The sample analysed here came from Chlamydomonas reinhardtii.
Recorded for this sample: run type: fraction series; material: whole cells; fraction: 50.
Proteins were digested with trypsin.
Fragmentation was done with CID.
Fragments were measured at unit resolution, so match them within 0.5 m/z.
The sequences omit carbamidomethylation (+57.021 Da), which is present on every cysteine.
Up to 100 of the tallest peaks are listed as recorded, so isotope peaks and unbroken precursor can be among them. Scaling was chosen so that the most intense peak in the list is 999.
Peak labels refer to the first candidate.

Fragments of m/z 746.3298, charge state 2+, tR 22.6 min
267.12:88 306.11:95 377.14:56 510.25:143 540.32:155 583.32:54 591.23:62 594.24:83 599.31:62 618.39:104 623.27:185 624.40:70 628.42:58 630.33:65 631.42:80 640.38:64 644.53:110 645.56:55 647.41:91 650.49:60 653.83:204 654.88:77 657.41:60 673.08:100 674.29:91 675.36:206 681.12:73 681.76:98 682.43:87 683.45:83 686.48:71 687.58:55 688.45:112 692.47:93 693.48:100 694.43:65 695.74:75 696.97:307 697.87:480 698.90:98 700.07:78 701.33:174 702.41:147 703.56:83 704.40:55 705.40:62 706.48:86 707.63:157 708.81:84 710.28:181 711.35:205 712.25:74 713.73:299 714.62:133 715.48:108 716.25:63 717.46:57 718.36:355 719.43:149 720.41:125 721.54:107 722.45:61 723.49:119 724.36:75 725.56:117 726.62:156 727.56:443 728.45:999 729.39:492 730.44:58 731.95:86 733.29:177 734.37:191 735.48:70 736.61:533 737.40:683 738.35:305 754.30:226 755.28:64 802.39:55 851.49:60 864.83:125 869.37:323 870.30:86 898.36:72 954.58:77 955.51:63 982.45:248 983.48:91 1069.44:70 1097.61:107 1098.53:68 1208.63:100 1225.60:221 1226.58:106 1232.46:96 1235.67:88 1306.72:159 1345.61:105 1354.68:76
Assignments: 267.12: b2, 377.14: b3-H2O, 510.25: b4, 594.24: y6, 623.27: b5, 624.40: b5 M+1, 710.28: a6, 737.40: p-H2O++, 754.30: y7, 755.28: y7 M+1, 851.49: y8-H2O, 869.37: y8, 870.30: y8 M+1, 898.36: b7, 982.45: y9, 983.48: y9 M+1, 1069.44: b10, 1097.61: y10, 1098.53: y10 M+1, 1225.60: y11, 1226.58: y11 M+1, 1232.46: b11, 1345.61: b12, 1354.68: y12
Best hit: HEQDLDCGGGYIK - confident
Mods: only the fixed ones; Calculated monoisotopic mass: 1490.6460 Da; Precursor error: -0.6 ppm; Explained intensity: 25%; Source protein: Calreticulin (Q9STD3); Order not shown by the fragments: none